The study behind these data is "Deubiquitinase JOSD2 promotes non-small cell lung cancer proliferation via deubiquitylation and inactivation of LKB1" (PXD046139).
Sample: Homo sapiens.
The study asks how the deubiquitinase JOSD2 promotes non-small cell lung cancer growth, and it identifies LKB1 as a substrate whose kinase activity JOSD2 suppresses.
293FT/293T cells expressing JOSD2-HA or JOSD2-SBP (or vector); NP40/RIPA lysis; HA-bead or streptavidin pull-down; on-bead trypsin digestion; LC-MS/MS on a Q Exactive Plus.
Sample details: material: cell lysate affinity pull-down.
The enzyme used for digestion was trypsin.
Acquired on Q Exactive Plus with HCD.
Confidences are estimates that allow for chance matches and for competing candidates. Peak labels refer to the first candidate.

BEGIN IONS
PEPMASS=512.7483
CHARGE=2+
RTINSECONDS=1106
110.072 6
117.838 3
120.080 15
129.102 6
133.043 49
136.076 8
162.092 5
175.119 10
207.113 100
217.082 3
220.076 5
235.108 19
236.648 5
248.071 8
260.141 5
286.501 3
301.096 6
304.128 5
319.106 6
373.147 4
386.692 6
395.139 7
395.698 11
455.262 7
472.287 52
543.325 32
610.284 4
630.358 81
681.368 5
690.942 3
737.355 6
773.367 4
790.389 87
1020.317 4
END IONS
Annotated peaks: [(175.12, "y1"), (472.29, "y4"), (236.65, "y4^2+"), (543.33, "y5"), (630.36, "y6"), (790.39, "y7"), (395.70, "y7^2+"), (235.11, "b2"), (395.14, "b3"), (455.26, "y4-NH3"), (773.37, "y7-NH3"), (386.69, "y7-H2O^2+"), (207.11, "a2"), (220.08, "C[Carbamidomethyl]S-CO internal"), (248.07, "C[Carbamidomethyl]S internal"), (301.10, "C[Carbamidomethyl]SA-H2O internal"), (319.11, "C[Carbamidomethyl]SA internal"), (120.08, "F immonium"), (133.04, "C(cam) immonium")]
Proposed sequence: SFC[Carbamidomethyl]SAPSLR, high, 99%
Molecular formula: C43H69N13O14S; Calculated mass: 1023.4808 Da; Mass error: +1.2 ppm; Intensity explained: 88%; Bonds covered: 5 of 8; Measured neutral mass: 1023.482 Da